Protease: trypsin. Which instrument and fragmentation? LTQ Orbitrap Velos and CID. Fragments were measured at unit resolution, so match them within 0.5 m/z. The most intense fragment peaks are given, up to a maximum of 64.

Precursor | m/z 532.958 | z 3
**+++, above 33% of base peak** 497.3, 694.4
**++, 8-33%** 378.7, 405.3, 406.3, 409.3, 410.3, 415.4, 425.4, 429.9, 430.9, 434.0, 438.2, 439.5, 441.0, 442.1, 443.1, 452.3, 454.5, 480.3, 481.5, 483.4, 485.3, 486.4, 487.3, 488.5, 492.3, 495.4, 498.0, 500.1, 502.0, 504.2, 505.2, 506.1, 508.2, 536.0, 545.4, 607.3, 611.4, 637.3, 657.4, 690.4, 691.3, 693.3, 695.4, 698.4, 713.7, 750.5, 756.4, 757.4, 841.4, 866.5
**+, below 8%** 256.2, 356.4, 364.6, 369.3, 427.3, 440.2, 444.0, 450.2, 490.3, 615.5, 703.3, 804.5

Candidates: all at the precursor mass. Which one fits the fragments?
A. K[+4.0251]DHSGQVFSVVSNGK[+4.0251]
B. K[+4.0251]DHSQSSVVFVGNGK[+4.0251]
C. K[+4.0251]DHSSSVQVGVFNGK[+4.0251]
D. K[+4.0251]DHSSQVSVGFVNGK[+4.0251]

A

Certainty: firm, 99%
Annotation:
mz,ion
694.4,y7
508.2,y5
452.3,b8²⁺
607.3,y6
378.7,b7²⁺
756.4,b7
545.4,b10²⁺
409.3,y4
841.4,y8
657.4,b6
757.4,b7 13C
490.3,y5-H2O